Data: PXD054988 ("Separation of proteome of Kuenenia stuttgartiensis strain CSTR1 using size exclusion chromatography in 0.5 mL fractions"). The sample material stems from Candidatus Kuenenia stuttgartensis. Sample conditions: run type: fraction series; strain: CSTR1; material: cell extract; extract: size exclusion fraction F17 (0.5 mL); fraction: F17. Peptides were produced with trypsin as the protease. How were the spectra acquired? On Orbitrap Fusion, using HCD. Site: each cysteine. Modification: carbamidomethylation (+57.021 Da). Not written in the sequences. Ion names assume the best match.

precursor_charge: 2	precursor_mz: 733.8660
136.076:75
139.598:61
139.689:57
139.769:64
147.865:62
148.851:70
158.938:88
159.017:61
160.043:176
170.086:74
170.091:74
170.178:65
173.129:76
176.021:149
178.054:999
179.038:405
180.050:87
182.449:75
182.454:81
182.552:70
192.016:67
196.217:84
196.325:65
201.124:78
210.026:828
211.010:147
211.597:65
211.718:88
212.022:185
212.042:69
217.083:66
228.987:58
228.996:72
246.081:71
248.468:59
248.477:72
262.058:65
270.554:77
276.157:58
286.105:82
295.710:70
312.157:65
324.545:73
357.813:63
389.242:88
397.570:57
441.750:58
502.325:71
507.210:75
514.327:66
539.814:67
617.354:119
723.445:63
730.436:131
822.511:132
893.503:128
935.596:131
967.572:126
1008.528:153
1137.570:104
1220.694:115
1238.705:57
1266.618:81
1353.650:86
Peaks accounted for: y2 +EK 276.157, y3 +I 389.242, y4 +I 502.325, y5 +D 617.354, y6 +I 730.436, y7 +Y 893.503, y8 +D 1008.528, y9 +E 1137.570, y10 +E 1266.618, y11 +S 1353.650, b2 +LS 201.124, b3-H2O 312.157, a2 173.129, immonium Y 136.076
Candidate: LSEEDYIDIIEK
Conf.: 99%
PTMs: none
Chemical formula: C65H103N13O25
Share of listed intensity explained: 18%
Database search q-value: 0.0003
Protein match: Putative octaprenyl diphosphate synthase (IspB, Q1Q7B3)
Taxon: Kuenenia stuttgartiensis
Observed mass: 1465.717 Da
Peptide ends: one end was not made by the enzyme
Order not shown by the fragments: E11-K12